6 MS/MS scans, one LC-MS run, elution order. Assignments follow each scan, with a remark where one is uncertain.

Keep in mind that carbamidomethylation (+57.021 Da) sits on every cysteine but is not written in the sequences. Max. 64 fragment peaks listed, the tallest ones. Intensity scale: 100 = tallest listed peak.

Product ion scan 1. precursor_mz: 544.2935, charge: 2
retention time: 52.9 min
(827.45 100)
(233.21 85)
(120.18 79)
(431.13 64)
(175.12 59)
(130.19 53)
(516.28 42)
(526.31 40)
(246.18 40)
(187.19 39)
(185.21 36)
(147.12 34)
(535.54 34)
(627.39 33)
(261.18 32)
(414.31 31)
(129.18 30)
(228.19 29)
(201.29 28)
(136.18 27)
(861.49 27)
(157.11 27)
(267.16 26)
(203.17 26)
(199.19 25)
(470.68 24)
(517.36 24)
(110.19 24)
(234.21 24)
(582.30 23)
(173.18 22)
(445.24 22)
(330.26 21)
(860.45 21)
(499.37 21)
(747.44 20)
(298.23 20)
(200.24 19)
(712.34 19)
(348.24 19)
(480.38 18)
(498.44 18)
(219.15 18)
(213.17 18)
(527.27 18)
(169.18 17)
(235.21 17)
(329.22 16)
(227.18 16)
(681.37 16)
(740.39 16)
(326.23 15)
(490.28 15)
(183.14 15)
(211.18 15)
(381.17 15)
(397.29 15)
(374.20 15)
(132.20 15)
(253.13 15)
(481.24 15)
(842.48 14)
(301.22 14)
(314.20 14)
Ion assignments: y1+ +K at 147.12, y2+ +V at 246.18, y4+ +DE at 490.28, y5+ +H at 627.39, y5++ at 314.20, y6+ +L at 740.39, y7+ +S at 827.45, y7++ at 414.31, b2+ +FL at 261.18, b3+ +S at 348.24, b7+ at 842.48, y2-H2O+ at 228.19, b3-H2O+ at 330.26, a2+ at 233.21, parent-H2O++ at 535.54, immonium H at 110.19
Proposed peptides: {"FLSLHDEVK": 0.98}

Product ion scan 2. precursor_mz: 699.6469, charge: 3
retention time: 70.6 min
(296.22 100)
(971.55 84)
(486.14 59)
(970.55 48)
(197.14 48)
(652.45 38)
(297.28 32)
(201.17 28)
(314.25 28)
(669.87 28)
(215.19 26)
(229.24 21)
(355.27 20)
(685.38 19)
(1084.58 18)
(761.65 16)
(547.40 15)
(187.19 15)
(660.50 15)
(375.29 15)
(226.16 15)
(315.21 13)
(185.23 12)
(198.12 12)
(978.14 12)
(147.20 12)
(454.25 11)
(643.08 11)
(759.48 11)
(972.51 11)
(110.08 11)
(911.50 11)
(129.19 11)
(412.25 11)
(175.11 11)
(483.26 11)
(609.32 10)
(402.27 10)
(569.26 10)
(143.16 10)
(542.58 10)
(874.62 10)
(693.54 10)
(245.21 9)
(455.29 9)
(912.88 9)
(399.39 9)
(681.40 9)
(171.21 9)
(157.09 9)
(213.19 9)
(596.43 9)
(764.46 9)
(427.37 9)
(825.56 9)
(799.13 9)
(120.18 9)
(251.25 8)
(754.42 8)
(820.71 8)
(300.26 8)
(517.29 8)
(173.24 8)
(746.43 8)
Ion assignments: no assignments
Proposed peptides: unknown

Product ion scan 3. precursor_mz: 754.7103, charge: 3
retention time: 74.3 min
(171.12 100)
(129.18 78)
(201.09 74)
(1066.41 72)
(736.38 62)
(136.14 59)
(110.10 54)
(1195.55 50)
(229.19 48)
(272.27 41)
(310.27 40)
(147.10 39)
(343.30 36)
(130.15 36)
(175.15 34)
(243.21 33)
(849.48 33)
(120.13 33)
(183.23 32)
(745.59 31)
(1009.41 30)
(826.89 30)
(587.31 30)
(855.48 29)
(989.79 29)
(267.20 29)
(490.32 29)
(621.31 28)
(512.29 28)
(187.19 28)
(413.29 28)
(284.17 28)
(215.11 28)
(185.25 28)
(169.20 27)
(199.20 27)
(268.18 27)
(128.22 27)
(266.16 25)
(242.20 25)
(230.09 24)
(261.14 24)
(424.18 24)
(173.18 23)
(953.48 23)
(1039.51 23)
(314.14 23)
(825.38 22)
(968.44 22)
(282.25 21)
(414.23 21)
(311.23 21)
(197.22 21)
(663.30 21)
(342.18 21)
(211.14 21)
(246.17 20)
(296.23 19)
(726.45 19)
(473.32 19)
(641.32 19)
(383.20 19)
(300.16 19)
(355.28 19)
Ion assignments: no assignments
Proposed peptides: no reliable match

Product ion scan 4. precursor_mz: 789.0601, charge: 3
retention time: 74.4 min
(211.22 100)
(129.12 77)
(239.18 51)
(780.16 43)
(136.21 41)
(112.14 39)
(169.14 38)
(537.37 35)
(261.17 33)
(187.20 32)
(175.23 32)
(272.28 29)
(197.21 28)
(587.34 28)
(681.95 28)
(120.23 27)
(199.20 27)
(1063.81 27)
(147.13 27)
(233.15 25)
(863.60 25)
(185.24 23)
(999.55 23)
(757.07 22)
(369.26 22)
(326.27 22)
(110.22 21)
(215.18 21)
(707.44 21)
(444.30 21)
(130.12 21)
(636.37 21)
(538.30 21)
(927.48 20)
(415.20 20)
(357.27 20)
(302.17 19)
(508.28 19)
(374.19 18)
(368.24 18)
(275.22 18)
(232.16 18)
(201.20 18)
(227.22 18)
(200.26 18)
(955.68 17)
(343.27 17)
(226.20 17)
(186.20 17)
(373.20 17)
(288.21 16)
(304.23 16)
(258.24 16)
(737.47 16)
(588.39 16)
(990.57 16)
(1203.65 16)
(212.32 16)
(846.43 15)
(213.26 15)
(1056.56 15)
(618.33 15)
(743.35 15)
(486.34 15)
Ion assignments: no assignments
Proposed peptides: no confident match

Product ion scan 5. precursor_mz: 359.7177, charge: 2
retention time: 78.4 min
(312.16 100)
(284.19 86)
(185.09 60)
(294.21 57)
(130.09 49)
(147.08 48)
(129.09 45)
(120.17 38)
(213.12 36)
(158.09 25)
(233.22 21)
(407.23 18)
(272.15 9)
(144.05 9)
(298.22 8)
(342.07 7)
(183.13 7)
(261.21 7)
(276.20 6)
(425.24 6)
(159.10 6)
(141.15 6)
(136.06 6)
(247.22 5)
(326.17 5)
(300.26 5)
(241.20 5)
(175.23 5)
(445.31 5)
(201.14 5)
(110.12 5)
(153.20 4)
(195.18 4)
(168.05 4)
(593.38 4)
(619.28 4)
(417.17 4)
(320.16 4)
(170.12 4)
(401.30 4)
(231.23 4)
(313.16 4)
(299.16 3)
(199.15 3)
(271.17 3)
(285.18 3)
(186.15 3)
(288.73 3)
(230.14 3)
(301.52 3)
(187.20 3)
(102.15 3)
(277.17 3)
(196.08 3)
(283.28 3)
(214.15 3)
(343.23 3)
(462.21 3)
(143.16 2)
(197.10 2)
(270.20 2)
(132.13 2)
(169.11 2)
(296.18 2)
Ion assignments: no assignments
Proposed peptides: not identified

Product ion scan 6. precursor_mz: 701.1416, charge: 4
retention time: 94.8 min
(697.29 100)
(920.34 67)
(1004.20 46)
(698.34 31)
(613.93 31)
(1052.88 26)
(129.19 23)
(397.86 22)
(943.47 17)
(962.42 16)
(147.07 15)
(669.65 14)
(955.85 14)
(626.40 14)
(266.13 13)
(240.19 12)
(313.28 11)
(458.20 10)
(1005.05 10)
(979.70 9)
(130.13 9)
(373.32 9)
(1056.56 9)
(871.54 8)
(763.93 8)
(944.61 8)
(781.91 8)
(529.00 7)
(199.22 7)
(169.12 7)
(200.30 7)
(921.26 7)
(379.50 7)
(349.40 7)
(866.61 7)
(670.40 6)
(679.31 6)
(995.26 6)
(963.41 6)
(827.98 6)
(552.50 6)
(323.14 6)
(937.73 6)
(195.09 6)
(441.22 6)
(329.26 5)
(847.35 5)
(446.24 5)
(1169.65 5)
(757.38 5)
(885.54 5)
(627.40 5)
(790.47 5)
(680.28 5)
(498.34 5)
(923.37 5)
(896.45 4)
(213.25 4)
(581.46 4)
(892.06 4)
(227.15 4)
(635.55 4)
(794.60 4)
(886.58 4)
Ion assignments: no assignments
Proposed peptides: unidentified

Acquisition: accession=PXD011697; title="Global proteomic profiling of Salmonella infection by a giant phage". The material is from Salmonella phage SPN3US. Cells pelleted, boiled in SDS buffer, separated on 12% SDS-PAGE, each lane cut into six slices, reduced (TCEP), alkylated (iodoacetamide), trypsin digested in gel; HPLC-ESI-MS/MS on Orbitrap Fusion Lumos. Recorded for this sample: material: cells; medium: M9CA medium with glucose. Enzyme: trypsin. Instrument of acquisition: Orbitrap Fusion Lumos. The fragment scans are low resolution (about ±0.5 m/z).